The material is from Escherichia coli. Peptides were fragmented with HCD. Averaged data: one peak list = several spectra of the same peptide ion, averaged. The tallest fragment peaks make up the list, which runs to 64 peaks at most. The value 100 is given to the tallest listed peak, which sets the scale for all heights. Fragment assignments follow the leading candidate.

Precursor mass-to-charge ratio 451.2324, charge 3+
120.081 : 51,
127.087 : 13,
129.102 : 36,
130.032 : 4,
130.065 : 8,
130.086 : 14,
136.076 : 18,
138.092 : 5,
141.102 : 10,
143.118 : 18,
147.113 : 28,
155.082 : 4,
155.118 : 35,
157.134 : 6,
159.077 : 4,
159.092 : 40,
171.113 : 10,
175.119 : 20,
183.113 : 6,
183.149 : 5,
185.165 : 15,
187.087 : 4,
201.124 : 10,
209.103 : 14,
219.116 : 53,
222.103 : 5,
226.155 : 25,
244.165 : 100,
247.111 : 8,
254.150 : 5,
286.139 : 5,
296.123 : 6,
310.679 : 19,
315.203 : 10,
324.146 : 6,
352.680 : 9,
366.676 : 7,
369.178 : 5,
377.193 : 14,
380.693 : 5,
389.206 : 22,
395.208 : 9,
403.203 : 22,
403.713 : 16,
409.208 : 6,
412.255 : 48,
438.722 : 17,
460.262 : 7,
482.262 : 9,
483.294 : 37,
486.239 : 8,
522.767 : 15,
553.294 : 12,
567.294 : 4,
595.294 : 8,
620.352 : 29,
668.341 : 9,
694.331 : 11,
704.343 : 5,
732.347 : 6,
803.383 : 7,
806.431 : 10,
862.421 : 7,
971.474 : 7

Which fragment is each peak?
147.113 (y1); 244.165 (y2); 315.203 (y3); 412.255 (y4); 483.294 (y5); 620.352 (y6); 310.679 (y6^2+); 806.431 (y7); 460.262 (y8^2+); 553.294 (y10^2+); 247.111 (b2); 129.102 (y1-H2O); 130.086 (y1-NH3); 226.155 (y2-H2O); 395.208 (y7-NH3^2+); 183.113 (b2-CH4SO); 254.150 (b3-CH4SO); 369.178 (b4-CH4SO); 482.262 (b5-CH4SO); 668.341 (b6-CH4SO); 219.116 (a2); 143.118 (int VA-CO); 171.113 (int VA); 209.103 (int HA); 286.139 (int VAD); 324.146 (int WH); 377.193 (int HAPA); 486.239 (int ADLW); 159.092 (imm. W)

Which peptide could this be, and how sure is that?
M(+15.99)VADLWHAPAPK (99%)

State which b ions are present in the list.
b2.

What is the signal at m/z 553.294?
The signal at m/z 553.294 corresponds to y10^2+, namely the last 10 residues (ADLWHAPAPK), charge 2+.

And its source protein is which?
Glutamate decarboxylase alpha (gadA, P69908), residues 103 to 114 (other genes whose proteins hold it: 1).

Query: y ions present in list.
y1, y2, y3, y4, y5, y6, y7, y8 and y10.